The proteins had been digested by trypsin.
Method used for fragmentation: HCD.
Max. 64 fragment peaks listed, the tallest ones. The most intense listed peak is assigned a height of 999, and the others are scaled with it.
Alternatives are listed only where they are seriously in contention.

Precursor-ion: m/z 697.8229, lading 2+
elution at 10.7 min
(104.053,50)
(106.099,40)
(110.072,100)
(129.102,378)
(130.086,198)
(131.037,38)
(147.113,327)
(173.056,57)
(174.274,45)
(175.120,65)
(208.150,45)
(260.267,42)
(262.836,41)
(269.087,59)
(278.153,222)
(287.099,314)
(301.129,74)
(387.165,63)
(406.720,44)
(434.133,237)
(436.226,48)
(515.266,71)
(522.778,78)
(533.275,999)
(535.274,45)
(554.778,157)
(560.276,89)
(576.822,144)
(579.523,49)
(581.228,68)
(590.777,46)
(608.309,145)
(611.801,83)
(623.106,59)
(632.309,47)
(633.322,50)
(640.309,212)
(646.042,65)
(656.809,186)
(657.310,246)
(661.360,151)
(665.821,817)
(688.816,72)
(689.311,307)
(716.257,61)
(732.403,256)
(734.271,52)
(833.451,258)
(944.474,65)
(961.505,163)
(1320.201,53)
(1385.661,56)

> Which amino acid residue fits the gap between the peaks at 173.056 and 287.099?
A difference of 114.043 is observed; it matches asparagine (N), residue mass 114.043.

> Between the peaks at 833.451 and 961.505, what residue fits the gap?
The gap comes to 128.054. The residue that fits is glutamine (Q), residue mass 128.059.

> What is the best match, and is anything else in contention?
DGNM(ox)QTAKPSAMK
Est. probability: 0.99

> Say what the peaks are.
147.113 = y1 | 278.153 = y2 | 436.226 = y4 | 533.275 = y5 | 661.360 = y6 | 732.403 = y7 | 833.451 = y8 | 961.505 = y9 | 554.778 = y10++ | 611.801 = y11++ | 640.309 = y12++ | 173.056 = b2 | 287.099 = b3 | 434.133 = b4 | 734.271 = b7 | 129.102 = y1-H2O | 130.086 = y1-NH3 | 515.266 = y5-H2O | 944.474 = y9-NH3 | 522.778 = y10-CH4SO++ | 608.309 = y12-CH4SO++ | 269.087 = b3-H2O | 716.257 = b7-H2O | 665.821 = precursor-CH4SO++ | 688.816 = precursor-H2O++ | 689.311 = precursor-NH3++ | 104.053 = Imm-M

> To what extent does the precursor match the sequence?
Computed m/z 697.8238, giving -1.2 ppm error.

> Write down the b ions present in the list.
b2, b3, b4 and b7.

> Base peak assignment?
At m/z 533.275: y5, corresponding to the last 5 residues (PSAMK), charge 1+.

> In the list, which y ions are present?
y1, y2, y4, y5, y6, y7, y8, y9, y10, y11 and y12.